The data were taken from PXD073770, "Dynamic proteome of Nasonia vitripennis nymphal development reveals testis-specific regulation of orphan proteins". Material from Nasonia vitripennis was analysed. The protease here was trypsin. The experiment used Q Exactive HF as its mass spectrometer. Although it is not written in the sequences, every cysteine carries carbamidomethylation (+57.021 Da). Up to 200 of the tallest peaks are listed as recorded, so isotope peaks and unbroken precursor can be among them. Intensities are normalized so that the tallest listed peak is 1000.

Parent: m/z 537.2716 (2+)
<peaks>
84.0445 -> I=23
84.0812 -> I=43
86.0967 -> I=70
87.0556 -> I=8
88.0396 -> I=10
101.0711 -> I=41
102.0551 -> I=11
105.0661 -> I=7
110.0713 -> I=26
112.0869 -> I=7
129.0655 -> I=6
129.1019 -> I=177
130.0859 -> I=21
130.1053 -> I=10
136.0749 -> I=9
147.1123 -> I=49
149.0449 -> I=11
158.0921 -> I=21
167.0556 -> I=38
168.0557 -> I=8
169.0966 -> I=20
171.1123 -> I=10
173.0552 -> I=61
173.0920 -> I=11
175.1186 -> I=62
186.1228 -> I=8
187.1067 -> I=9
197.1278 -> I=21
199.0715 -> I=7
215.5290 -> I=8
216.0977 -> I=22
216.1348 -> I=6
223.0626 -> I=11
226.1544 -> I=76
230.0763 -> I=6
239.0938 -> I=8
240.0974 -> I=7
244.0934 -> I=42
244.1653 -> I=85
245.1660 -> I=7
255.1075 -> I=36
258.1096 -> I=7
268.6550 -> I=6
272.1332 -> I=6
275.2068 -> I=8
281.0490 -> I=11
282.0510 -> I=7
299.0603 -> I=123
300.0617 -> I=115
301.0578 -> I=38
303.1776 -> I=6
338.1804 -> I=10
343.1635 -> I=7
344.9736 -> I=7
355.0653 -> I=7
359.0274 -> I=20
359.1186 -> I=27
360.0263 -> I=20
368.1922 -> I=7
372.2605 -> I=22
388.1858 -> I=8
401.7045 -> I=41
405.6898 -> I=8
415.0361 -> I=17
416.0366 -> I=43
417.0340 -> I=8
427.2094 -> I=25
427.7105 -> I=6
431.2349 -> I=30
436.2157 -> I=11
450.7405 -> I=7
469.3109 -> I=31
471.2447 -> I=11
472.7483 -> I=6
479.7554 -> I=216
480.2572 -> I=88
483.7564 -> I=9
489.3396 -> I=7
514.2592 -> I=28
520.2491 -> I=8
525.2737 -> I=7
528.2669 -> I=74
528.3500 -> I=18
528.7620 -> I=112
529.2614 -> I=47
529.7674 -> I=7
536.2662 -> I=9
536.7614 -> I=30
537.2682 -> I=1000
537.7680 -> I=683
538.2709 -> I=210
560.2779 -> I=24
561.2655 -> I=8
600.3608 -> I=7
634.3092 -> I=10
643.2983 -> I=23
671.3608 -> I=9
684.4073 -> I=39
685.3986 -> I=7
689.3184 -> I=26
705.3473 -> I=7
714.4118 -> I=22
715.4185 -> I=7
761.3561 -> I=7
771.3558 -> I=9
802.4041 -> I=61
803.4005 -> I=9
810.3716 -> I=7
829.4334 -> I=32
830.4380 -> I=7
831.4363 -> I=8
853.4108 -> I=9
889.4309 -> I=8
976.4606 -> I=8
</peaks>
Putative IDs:
#1 DRLEEQQR - very strong
Precursor error: +2.3 ppm | Matched intensity: 63% | Cleavages seen: 7 of 7 | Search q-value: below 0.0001 | Taxon: Nasonia vitripennis | Measured neutral mass: 1072.529 Da | Residues whose order the peaks leave open: none
Assigned peaks:
| m/z | ion |
|---|---|
| 84.0445 | Imm-E-H2O |
| 86.0967 | Imm-L/I |
| 88.0396 | a1 |
| 101.0711 | Imm-Q |
| 102.0551 | Imm-E |
| 112.0869 | Imm-R-NH3 |
| 158.0921 | y1-NH3 |
| 175.1186 | y1 |
| 255.1075 | b2-NH3 |
| 272.1332 | b2 |
| 303.1776 | y2 |
| 368.1922 | b3-NH3 |
| 401.7045 | y6(2+) |
| 431.2349 | y3 |
| 471.2447 | y7-NH3(2+) |
| 479.7554 | y7(2+) |
| 480.2572 | y7(2+) iso1 |
| 514.2592 | b4 |
| 528.2669 | parent-H2O(2+) |
| 528.7620 | parent-NH3(2+) |
| 529.2614 | parent-NH3(2+) iso1 |
| 529.7674 | parent-NH3(2+) iso2 |
| 537.2682 | parent(2+) |
| 537.7680 | parent(2+) iso1 |
| 538.2709 | parent(2+) iso2 |
| 560.2779 | y4 |
| 643.2983 | b5 |
| 689.3184 | y5 |
| 771.3558 | b6 |
| 802.4041 | y6 |
| 803.4005 | y6 iso1 |